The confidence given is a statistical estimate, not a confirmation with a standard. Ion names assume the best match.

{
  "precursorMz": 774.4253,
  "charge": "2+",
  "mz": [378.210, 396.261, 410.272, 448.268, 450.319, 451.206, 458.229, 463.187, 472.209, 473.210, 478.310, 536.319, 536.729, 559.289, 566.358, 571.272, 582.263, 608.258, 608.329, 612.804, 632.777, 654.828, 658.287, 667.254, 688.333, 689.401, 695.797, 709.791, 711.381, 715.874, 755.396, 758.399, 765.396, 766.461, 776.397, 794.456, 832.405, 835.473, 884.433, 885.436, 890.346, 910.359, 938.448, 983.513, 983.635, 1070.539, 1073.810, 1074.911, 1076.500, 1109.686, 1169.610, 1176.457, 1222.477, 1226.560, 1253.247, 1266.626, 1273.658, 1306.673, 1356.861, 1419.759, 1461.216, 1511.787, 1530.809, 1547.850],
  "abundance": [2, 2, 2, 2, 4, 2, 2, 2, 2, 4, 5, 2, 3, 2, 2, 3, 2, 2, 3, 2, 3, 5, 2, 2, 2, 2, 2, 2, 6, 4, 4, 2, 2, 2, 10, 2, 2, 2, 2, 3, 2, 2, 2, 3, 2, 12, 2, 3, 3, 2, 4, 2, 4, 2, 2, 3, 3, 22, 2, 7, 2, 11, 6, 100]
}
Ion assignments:
ion	m/z
y3 +C[Carbamidomethyl]HR	472.21
y4 +V	571.27
y6 +AL	755.40
y6^2+	378.21
y7 +E	884.43
y8 +V	983.51
y9 +S	1070.54
y10 +V	1169.61
y11 +H	1306.67
y12 +L	1419.76
b4	478.31
a4	450.32
p	1547.85
Ranking:
  KLHVSVEALVC[Carbamidomethyl]HR: near certain, 99%
Theoretical neutral mass: 1546.8402 Da
Precursor mass error: -2.7 ppm
Intensity explained: 54%
Cleavages seen: 9 of 12
Protein match: Sorting nexin-2 (SNX2, O60749)
Neutral mass: 1546.836 Da
Residues whose order the peaks leave open: A8-L9, C11-R13

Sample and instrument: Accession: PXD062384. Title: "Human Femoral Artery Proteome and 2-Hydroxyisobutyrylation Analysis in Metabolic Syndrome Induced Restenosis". The sample was prepared from Homo sapiens. Cleavage enzyme: trypsin. Measurements were performed with timsTOF Pro as the instrument. The peak lists were processed by MaxQuant, which moves fragments of known charge to their 1+ m/z.